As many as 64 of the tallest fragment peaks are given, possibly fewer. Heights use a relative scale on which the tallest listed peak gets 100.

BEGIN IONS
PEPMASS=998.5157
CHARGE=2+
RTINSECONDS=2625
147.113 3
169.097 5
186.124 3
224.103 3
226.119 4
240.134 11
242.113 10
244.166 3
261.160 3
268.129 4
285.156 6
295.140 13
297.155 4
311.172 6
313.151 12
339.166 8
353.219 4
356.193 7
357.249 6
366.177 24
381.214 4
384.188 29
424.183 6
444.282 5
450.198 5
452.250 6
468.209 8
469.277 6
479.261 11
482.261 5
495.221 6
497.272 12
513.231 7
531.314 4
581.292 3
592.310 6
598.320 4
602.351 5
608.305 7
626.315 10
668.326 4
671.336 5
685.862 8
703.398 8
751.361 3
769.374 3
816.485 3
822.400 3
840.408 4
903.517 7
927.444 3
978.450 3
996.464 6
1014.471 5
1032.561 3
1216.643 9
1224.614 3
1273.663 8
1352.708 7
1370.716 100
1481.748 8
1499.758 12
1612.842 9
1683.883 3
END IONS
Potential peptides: {"SGPAALEPGPSESLTASSPLK": "almost certain, 99%"}
Mods: none
Formula: C86H142N22O32
Calculated monoisotopic mass: 1995.0161 Da
From protein: Leukotriene B4 receptor 1 (LTB4R, Q15722)
Location: 327-347
Protein's organism: Homo sapiens
Precursor neutral mass: 1995.017 Da
What each peak is: 147.113 is y1 | 357.249 is y3 | 444.282 is y4 | 531.314 is y5 | 602.351 is y6 | 703.398 is y7 | 816.485 is y8 | 903.517 is y9 | 1032.561 is y10 | 1216.643 is y12 | 1273.663 is y13 | 1370.716 is y14 | 685.862 is y14 2+ | 1499.758 is y15 | 1612.842 is y16 | 1683.883 is y17 | 242.113 is b3 | 313.151 is b4 | 384.188 is b5 | 497.272 is b6 | 626.315 is b7 | 1352.708 is y14-H2O | 1481.748 is y15-H2O | 224.103 is b3-H2O | 295.140 is b4-H2O | 366.177 is b5-H2O | 479.261 is b6-H2O | 608.305 is b7-H2O | 285.156 is a4 | 356.193 is a5 | 469.277 is a6 | 598.320 is a7 | 169.097 is internal PA | 226.119 is internal GPA | 240.134 is internal PAA | 297.155 is internal GPAA | 339.166 is internal PGPS | 353.219 is internal PAAL | 468.209 is internal PGPSE | 482.261 is internal PAALE

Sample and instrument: The sample under study is from Homo sapiens. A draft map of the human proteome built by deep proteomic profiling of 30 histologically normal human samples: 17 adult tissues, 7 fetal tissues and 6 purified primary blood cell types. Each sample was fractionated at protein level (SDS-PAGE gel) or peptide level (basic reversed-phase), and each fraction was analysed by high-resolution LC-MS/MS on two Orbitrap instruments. Sample conditions: clinical group: histologically normal; time: adult; material: monocytes; extract: basic reversed-phase peptide fractionation; method: basic reversed-phase fractionation, LTQ Orbitrap Elite; fraction: 05. Protease for the digest: trypsin. Fragmented using HCD.